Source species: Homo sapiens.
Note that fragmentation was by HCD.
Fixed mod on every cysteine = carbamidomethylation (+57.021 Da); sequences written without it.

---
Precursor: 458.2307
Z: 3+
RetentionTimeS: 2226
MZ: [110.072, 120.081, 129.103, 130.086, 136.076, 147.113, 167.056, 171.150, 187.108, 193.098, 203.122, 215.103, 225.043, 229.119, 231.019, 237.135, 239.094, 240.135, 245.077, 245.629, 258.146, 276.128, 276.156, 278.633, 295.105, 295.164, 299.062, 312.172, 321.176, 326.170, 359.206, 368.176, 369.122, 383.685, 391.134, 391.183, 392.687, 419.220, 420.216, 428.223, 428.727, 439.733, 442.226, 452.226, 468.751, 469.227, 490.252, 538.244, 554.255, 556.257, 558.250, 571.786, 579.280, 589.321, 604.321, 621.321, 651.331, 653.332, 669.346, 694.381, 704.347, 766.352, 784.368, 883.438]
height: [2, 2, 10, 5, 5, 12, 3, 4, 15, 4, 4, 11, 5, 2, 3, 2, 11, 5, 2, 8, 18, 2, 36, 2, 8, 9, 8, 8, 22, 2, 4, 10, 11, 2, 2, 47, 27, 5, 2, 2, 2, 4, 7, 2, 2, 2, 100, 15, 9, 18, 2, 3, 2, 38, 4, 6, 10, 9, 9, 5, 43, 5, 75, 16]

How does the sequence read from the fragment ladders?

From precursor m/z 458.2307 and charge 3+, the neutral mass comes to 1371.670 Da.

Starting from water plus a proton (19.018), the y series reads from the C-terminus:
y1 147.113: +128.095 = K
y2 276.156: +129.043 = E
y3 391.183: +115.027 = D
y4 490.252: +99.069 = V
y5 589.321: +99.069 = V
y6 704.347: +115.026 = D
Whole peptide (MH+) minus the last y ion: 668.33 = a gap, not read here

In the b series, reading runs from the N-terminus and begins at a proton (1.007):
b 368.176: +367.169 = a gap, not read here
b 469.227: +101.051 = T
b 556.257: +87.030 = S
b 669.346: +113.089 = L/I
b 784.368: +115.022 = D
b 883.438: +99.070 = V

Sequence with mass gaps: {367.169}TSLDVVDEK. L is written for L/I.

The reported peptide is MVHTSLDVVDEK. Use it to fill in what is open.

The gap of 367.169 is MVH, calculated 367.168.
The peptide's calculated mass is 1371.670 Da.

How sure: secure, 99%
Identified fragments: {"imm H": 110.072, "y1-H2O": 129.103, "y1-NH3": 130.086, "y1": 147.113, "internal-DV-CO": 187.108, "a2": 203.122, "internal-DV": 215.103, "internal-LD": 229.119, "internal-VH": 237.135, "internal-DE": 245.077, "y4++": 245.629, "y2-H2O": 258.146, "y2": 276.156, "b5++": 278.633, "y5++": 295.164, "b6-H2O++": 326.170, "b3": 368.176, "b7-H2O++": 383.685, "y3": 391.183, "b7++": 392.687, "b8++": 442.226, "precursor-H2O+++": 452.226, "b4": 469.227, "y4": 490.252, "b5-H2O": 538.244, "b5": 556.257, "y10++": 571.786, "y5": 589.321, "y11++": 621.321, "b6-H2O": 651.331, "b6": 669.346, "y6": 704.347, "b7-H2O": 766.352, "b7": 784.368, "b8": 883.438}